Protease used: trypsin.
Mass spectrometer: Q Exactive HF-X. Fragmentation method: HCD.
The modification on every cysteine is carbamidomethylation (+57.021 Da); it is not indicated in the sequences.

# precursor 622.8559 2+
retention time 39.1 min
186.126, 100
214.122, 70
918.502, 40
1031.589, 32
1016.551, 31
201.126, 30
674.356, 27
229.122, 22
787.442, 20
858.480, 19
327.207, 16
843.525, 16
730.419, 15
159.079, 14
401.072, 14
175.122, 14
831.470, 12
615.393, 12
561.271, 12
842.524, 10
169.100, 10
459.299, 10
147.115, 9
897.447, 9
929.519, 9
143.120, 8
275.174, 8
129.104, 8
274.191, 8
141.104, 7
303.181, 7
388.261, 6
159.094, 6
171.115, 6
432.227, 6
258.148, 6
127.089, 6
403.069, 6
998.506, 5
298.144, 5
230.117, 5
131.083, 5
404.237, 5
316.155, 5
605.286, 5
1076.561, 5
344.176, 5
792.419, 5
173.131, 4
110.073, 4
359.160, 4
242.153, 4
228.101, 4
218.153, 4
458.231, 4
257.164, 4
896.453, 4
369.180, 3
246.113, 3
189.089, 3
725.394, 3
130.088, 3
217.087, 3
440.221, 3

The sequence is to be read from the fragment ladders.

Precursor neutral mass is 1243.697 Da (m/z 622.8559, charge state 2+).

y ladder from the C-terminus, baseline water + proton = 19.018:
y1 147.115: +128.097 = K
y2 275.174: +128.059 = Q
y3 388.261: +113.087 = L/I
y4 459.299: +71.038 = A
y? 615.393: +156.094 = possibly R, or G + V
y? 730.419: +115.026 = perhaps D
y? 831.470: +101.051 = T
y? 918.502: +87.032 = S
y? 1031.589: +113.087 = L/I
Last y -> MH+ (whole peptide): 213.12 = possibly G + R, or N + V

b ladder, read from the N-terminal end, beginning with a proton (1.007):
b2 214.122: +213.115 = possibly G + R, or N + V
b3 327.207: +113.085 = L/I

These singly charged ions give only part of the sequence: <213.115>LST<115.026><156.094>ALQK. L = Leu or Ile.

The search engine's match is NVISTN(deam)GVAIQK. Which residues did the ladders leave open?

NV accounts for the 213.115 gap (calc. 213.111).
N(deam) accounts for the 115.026 gap (calc. 115.027).
GV accounts for the 156.094 gap (calc. 156.090).
Total: 1243.677 Da calculated, 1243.697 Da from the precursor.

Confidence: 98%
Annotation: 147.115 = y1, 275.174 = y2, 388.261 = y3, 459.299 = y4, 615.393 = y6, 730.419 = y7, 831.470 = y8, 918.502 = y9, 1031.589 = y10, 214.122 = b2, 327.207 = b3, 129.104 = y1-H2O, 130.088 = y1-NH3, 257.164 = y2-H2O, 258.148 = y2-NH3, 186.126 = a2, 143.120 = VA-CO internal, 171.115 = VA internal, 173.131 = IS-CO internal, 189.089 = ST internal, 201.126 = IS internal, 217.087 = TN(deam) internal, 242.153 = IQ internal